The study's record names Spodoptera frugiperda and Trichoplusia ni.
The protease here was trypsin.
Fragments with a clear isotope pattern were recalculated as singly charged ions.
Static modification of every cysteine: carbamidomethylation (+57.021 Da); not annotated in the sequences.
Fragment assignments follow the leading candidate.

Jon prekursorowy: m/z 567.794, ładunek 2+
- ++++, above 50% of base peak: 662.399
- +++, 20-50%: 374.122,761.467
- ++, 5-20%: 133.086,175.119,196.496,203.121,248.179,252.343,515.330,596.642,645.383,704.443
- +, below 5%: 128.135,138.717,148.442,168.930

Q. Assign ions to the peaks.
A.
175.119 y1 +R
515.330 y4 +NLI
662.399 y5 +F
761.467 y6 +V
374.122 b3 +[-17.0265]-QMM

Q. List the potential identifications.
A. [-17.0265]-QMMVFNLIR, almost certain

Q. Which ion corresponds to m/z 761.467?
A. m/z 761.467 is identified as y6, representing the last 6 residues (VFNLIR), charge 1+.

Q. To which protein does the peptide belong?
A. Replication protein A 32 kDa subunit (LOC118269374, A0A2H1WZS3, Spodoptera frugiperda), residues 203 to 211; number of other genes with the same peptide: 1.